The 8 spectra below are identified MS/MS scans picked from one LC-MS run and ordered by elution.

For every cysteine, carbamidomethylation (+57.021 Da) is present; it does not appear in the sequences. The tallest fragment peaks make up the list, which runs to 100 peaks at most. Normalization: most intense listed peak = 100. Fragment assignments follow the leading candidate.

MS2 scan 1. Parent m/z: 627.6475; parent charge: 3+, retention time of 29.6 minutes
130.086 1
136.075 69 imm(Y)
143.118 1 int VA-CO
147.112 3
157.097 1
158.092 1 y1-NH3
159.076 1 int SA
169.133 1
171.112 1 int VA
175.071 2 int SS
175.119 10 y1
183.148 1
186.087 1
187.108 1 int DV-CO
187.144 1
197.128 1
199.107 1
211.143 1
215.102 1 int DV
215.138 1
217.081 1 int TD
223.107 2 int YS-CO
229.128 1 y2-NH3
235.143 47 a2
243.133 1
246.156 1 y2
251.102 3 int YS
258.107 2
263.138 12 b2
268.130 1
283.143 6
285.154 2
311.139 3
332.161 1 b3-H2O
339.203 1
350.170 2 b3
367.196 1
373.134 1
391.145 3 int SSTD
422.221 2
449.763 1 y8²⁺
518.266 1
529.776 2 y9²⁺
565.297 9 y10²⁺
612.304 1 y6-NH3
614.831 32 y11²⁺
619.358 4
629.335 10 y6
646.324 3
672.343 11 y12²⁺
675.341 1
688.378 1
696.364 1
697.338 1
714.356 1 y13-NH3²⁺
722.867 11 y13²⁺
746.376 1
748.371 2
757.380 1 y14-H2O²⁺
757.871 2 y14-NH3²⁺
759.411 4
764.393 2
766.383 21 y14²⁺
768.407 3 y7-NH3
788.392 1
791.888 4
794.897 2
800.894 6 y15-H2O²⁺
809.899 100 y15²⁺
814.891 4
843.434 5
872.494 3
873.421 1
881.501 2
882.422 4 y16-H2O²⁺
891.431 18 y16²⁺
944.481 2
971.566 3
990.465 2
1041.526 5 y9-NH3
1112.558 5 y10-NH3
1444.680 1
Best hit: VYSSTDVACLRPSAQAR - 99%

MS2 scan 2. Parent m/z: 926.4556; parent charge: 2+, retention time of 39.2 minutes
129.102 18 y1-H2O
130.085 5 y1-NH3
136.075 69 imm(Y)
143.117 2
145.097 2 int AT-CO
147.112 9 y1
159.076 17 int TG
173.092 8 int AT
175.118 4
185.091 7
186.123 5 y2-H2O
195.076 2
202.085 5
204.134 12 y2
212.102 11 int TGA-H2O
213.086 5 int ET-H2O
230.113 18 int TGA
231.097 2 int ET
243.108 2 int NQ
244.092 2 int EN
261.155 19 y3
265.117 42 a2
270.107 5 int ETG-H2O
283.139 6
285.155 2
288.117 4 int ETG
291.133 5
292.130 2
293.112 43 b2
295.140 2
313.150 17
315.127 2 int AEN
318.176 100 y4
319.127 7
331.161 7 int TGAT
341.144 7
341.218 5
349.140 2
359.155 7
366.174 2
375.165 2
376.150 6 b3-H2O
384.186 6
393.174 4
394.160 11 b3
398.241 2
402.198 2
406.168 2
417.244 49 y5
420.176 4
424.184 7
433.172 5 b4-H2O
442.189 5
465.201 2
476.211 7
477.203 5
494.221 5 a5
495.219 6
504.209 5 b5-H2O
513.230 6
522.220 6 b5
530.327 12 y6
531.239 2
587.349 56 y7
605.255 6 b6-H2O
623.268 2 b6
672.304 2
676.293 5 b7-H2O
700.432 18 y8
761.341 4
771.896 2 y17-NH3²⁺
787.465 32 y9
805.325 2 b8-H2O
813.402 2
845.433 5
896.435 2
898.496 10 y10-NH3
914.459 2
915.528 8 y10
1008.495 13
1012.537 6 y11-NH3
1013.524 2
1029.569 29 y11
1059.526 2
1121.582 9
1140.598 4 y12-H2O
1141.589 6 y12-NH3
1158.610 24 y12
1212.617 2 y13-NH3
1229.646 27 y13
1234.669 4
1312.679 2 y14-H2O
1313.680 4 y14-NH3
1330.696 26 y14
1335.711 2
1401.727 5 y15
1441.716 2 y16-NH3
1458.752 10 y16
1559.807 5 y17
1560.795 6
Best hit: YETGATAENQSLGLVGGGK - 99%
Likely also present: AGETCTLIYTSGTTGPPK (2+, m/z 927.45): 341.218 [y3], 359.155 [b4], 398.241 [y4], 845.433 [y9], 1008.495 [y10], 1121.582 [y11], 1234.669 [y12], 1335.711 [y13]

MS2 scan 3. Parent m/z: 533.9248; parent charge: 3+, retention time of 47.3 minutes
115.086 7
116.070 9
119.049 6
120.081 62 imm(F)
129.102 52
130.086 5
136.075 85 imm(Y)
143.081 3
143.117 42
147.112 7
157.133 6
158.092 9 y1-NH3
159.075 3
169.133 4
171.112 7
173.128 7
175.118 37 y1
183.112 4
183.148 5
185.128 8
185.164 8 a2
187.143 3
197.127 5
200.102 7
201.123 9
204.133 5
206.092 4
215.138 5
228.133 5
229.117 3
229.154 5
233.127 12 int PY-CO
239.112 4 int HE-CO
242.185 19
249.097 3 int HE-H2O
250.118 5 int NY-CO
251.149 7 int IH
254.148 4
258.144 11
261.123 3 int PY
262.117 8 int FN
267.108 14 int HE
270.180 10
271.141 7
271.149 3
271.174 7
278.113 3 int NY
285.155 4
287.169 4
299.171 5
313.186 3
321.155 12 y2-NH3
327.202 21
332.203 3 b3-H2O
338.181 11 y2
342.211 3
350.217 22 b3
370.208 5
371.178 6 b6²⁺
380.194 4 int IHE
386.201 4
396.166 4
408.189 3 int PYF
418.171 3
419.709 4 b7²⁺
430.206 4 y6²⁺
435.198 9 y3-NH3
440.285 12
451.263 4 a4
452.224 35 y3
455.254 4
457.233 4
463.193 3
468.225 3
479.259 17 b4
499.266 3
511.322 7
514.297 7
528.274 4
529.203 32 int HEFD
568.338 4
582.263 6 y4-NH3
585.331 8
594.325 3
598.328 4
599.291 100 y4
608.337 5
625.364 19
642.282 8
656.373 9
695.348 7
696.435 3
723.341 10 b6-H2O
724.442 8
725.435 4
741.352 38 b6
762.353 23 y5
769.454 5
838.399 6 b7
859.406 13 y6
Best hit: VIHEFDPYFNYR - 99%

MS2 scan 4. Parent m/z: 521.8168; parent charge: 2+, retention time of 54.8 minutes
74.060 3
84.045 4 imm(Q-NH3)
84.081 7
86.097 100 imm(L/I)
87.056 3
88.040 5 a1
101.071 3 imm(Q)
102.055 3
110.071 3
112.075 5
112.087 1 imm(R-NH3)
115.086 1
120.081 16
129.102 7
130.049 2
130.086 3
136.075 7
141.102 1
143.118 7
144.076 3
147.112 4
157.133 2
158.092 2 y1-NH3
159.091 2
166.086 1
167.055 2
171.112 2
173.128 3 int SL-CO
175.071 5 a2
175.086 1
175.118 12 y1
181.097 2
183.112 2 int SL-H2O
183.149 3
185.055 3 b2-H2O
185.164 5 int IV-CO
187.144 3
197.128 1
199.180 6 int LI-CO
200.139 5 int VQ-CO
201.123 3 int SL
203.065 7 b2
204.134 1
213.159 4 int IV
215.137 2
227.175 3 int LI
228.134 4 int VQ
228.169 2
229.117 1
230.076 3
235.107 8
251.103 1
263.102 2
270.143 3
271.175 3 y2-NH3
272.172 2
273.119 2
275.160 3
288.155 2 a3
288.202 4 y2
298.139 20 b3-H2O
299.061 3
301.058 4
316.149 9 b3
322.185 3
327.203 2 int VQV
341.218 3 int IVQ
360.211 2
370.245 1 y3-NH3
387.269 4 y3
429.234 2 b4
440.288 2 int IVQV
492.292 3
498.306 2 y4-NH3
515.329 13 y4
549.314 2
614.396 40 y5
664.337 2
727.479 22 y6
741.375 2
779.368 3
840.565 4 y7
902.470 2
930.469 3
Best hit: DSLIVQVIR - 99%

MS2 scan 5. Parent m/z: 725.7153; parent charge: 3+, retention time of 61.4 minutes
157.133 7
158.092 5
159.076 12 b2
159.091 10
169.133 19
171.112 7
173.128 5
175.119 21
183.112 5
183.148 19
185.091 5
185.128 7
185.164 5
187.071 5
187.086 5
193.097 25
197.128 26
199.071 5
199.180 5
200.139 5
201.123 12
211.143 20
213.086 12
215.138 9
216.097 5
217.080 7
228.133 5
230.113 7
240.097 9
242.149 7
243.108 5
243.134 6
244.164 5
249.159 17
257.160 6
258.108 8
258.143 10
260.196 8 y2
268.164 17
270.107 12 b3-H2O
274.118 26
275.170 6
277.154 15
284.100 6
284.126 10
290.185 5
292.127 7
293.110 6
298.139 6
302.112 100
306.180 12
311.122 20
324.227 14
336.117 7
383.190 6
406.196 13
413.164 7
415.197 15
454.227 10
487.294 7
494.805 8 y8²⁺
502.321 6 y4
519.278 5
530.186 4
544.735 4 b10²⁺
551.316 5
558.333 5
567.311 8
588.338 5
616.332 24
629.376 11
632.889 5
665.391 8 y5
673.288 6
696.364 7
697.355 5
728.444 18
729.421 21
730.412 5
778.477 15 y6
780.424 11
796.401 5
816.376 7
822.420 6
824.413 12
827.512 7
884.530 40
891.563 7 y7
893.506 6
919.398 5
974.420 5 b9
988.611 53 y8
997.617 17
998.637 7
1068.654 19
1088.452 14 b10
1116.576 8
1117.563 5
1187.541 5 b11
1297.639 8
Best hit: ASEQSNDKNNVPLLYEILK - 90%

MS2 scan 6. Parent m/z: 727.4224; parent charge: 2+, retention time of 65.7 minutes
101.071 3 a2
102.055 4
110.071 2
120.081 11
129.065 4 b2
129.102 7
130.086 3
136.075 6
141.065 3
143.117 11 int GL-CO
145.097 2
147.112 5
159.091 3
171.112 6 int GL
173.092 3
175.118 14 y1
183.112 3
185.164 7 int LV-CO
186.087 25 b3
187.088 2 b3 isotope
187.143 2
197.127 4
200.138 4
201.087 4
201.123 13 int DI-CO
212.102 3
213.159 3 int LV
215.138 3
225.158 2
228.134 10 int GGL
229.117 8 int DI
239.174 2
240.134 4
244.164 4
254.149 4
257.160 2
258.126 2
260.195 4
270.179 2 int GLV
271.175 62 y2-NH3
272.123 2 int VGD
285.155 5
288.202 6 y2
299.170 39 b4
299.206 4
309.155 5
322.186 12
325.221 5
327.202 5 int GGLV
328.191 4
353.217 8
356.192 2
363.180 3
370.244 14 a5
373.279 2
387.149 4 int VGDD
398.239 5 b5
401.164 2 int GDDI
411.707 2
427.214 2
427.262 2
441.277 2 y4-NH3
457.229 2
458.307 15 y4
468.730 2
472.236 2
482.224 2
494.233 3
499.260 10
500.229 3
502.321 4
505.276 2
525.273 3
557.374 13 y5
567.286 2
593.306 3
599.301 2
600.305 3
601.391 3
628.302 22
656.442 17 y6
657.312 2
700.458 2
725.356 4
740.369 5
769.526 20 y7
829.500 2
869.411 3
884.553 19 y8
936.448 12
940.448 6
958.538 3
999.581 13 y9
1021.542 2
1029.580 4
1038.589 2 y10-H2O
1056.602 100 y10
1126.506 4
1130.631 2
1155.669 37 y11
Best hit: AGGLVGDDIVVGIIR - 99%
Likely also present: NRLDEPPNLTAEEVVEILK (3+, m/z 727.06): 147.112 [y1], 260.195 [y2], 373.279 [y3], 499.260 [b4], 502.321 [y4], 601.391 [y5], 628.302 [b5], 700.458 [y6], 725.356 [b6], 829.500 [y7], 936.448 [b8], 958.538 [y8], 1029.580 [y9], 1130.631 [y10]

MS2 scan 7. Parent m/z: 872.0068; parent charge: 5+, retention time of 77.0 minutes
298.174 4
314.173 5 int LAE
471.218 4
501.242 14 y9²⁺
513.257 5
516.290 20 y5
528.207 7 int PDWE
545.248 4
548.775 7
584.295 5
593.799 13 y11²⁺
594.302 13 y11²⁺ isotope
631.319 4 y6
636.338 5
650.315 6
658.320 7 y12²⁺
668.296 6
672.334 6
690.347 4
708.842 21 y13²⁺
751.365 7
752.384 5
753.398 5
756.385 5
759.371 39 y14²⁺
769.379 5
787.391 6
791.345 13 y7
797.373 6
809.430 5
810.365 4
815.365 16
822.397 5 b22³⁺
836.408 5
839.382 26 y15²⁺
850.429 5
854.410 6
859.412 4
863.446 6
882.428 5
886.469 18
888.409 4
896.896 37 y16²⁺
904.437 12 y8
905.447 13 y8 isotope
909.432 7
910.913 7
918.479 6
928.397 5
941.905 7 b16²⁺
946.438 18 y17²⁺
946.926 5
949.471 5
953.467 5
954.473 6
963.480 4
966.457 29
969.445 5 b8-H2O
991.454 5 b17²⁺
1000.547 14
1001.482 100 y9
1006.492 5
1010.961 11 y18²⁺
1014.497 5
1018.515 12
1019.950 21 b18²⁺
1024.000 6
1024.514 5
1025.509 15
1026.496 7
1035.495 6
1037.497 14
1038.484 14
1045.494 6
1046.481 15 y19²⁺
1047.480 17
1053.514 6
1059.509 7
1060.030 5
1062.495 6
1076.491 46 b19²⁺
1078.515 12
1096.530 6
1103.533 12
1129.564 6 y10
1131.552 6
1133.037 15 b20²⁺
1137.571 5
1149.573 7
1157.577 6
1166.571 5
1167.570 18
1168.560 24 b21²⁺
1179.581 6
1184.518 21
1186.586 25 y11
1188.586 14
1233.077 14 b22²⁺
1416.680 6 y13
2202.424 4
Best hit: M(ox)APDWEKLAEEWDGHAVGLIAEVDCTTEGKPLCDANGVR - 98%

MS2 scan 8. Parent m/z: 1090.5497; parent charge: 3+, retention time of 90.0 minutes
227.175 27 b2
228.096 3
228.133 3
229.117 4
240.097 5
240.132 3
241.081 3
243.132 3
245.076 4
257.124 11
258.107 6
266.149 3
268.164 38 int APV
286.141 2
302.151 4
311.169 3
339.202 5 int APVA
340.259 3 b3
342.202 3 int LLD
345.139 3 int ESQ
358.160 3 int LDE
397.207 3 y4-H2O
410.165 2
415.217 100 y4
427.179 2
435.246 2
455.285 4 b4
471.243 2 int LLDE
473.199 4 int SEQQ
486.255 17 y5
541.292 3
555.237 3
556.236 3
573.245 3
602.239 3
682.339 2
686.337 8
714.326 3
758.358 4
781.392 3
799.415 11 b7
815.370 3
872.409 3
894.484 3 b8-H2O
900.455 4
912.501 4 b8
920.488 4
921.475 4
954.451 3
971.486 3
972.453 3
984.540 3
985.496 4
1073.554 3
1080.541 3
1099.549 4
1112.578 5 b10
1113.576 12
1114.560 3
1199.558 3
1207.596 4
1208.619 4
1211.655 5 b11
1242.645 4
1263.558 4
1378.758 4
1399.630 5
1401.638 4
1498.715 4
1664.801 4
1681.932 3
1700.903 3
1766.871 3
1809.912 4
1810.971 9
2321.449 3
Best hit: ILLDESQIEAVVKELESEQQQESGTAPVAE - 90%

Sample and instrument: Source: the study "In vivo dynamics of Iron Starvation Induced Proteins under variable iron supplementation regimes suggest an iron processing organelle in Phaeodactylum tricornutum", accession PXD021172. Origin (species): Phaeodactylum tricornutum. Digestion enzyme: trypsin. Tandem mass spectra were obtained on Q Exactive Plus.